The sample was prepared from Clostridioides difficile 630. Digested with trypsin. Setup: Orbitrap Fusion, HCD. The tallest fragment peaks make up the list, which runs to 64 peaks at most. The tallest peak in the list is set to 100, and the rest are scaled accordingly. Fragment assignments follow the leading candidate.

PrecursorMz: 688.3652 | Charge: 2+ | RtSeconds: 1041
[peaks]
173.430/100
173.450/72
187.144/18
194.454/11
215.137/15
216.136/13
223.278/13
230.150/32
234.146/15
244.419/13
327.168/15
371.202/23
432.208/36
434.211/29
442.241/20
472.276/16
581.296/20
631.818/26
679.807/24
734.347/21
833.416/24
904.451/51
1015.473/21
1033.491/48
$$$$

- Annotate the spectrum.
  234.15 (y2), 371.20 (y3), 442.24 (y4), 734.35 (y6), 833.42 (y7), 904.45 (y8), 1033.49 (y9), 581.30 (y10++), 631.82 (y11++), 215.14 (b2), 472.28 (b4), 216.14 (y2-H2O), 1015.47 (y9-H2O), 187.14 (a2), 230.15 (int TK)

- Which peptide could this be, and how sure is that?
  ITKEAVEYAHSK (prob. 99%)

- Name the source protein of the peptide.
  Fructose-1,6-bisphosphate aldolase (fba, Q188J1), residues 116 to 127.

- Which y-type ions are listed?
  y2, y3, y4, y6, y7, y8, y9, y10 and y11.

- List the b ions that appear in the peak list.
  b2 and b4.